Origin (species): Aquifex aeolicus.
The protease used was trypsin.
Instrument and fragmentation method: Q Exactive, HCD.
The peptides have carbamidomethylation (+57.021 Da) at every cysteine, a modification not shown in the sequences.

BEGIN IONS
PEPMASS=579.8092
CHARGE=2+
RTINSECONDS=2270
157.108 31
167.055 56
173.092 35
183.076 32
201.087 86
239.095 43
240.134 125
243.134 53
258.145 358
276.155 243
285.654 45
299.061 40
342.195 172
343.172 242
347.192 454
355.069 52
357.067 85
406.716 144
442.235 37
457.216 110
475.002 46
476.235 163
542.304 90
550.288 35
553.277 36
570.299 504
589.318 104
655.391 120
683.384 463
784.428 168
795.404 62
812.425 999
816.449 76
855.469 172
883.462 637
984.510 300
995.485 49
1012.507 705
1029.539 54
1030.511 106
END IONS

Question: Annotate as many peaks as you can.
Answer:
ion	m/z
y2+	276.155
y3+	347.192
y4+	476.235
y5+	589.318
y7+	816.449
b3+	343.172
b4+	457.216
b5+	570.299
b5++	285.654
b6+	683.384
b6++	342.195
b7+	812.425
b7++	406.716
b8+	883.462
b8++	442.235
b9+	1012.507
y2-H2O+	258.145
b5-NH3+	553.277
b7-NH3+	795.404
b9-NH3+	995.485
a5+	542.304
a6+	655.391
a7+	784.428
a8+	855.469
a9+	984.510
internal EA-CO	173.092
internal EA-H2O	183.076
internal EA	201.087
internal LE	243.134

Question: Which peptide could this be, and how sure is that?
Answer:
1. RADNILEAEK, probability 99%